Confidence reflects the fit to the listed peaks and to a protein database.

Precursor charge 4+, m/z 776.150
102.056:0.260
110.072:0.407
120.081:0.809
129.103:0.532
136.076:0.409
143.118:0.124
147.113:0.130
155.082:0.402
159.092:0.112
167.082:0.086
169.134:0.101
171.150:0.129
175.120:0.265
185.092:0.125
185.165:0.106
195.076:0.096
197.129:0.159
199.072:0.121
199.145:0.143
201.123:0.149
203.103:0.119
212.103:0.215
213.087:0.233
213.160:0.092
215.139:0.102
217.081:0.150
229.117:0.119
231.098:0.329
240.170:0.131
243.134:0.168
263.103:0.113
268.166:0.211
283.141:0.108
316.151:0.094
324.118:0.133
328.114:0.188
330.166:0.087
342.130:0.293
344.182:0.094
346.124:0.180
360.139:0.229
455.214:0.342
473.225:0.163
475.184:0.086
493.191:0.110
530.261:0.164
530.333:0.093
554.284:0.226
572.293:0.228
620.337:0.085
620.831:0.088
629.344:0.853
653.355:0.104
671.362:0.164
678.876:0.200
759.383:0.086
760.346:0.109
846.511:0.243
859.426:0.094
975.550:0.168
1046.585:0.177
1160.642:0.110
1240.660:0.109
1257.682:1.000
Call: ETELVVVDTPGIFDTEVPNAETSKEIIR
Posterior probability: 90%
PTMs: none | Elemental formula: C136H221N33O49 | Bond coverage: 12 of 27 | Source protein: GTPase IMAP family member 4 (GIMAP4, Q9NUV9) | Organism: Homo sapiens | Measured neutral mass: 3100.571 Da
Labelled peaks: 175.120 -> y1, 530.333 -> y4, 846.511 -> y7, 975.550 -> y8, 1046.585 -> y9, 1257.682 -> y11, 629.344 -> y11²⁺, 678.876 -> y12²⁺, 231.098 -> b2, 360.139 -> b3, 473.225 -> b4, 572.293 -> b5, 671.362 -> b6, 1240.660 -> y11-NH3, 620.337 -> y11-H2O²⁺, 620.831 -> y11-NH3²⁺, 213.087 -> b2-H2O, 342.130 -> b3-H2O, 455.214 -> b4-H2O, 554.284 -> b5-H2O, 653.355 -> b6-H2O, 102.056 -> a1, 203.103 -> a2, 155.082 -> internal PG, 169.134 -> internal VP-CO, 171.150 -> internal VV-CO, 185.165 -> internal LV-CO, 197.129 -> internal VP, 199.072 -> internal DT-H2O, 199.145 -> internal VV, 201.123 -> internal EV-CO, 212.103 -> internal PN, 213.160 -> internal LV, 215.139 -> internal EL-CO, 217.081 -> internal DT, 229.117 -> internal EV, 243.134 -> internal EL, 263.103 -> internal FD, 268.166 -> internal PGI, 283.141 -> internal PNA, 316.151 -> internal VDT, 328.114 -> internal DTE-H2O, 330.166 -> internal TEV, 344.182 -> internal TEL, 346.124 -> internal DTE, 493.191 -> internal FDTE, 530.261 -> internal PGIFD, 120.081 -> Imm-F

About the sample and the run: Sample species: Homo sapiens. Sample details: material: peripheral blood mononuclear cells; treatment: inflammatory stimulation plus dexamethasone; extract: cytoplasmic proteins. The peptides result from digestion with trypsin. The experiment used HCD for fragmentation.